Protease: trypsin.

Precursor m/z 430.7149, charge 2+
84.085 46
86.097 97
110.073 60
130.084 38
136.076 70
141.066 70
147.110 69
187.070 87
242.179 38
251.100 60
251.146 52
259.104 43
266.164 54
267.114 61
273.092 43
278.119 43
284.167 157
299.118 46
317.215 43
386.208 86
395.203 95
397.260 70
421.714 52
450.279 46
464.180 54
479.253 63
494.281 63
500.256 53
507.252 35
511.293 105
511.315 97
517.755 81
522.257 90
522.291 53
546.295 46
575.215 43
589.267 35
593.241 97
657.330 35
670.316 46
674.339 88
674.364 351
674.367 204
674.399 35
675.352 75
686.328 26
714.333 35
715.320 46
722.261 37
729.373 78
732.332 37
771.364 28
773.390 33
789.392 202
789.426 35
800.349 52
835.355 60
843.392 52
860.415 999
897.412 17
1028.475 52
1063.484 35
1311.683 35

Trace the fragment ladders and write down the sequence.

From precursor m/z 430.7149 and charge 2+, the neutral mass comes to 859.415 Da.

From a start of water plus a proton (19.018), the y ions read from the C-terminal end:
y2 284.167: +265.149 = tentatively H + K, order unknown
y3 397.260: +113.093 = L/I
y4 511.293: +114.033 = N
y5 674.364: +163.071 = Y
y6 789.392: +115.028 = D
From the last y ion up to MH+: 71.03 = A

Stepping through the b ions from the N-terminus, beginning from a proton (1.007):
b? 187.070: +186.063 = tentatively W, or A + D, or E + G, order unknown
b? 464.180: +277.110 = tentatively N + Y, order unknown
b? 714.333: +250.153 = tentatively H + L/I, order unknown
The last b ion falls 128.08 short of MH+ minus water, which corresponds to K

From b 714.333, y 284.167 and the neutral mass: 137.07 = H

The spectrum is assigned to ADYNIHK, calculated mass 859.419 Da. The steps do not tell L from I, so the letters chosen there are not shown by the ladders.

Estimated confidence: 99%
Peaks accounted for:
| m/z | ion |
|---|---|
| 674.364 | y5 |
| 789.392 | y6 |
| 284.167 | y2 |
| 511.293 | y4 |
| 86.097 | imm(L/I) |
| 395.203 | y6++ |
| 187.070 | b2 |
| 136.076 | imm(Y) |
| 397.260 | y3 |
| 494.281 | y4-NH3 |
| 110.073 | imm(H) |
| 266.164 | y2-H2O |
| 464.180 | b4 |
| 421.714 | precursor-H2O++ |
| 130.084 | y1-NH3 |
| 657.330 | y5-NH3 |
| 714.333 | b6 |
| 771.364 | y6-H2O |
| 686.328 | a6 |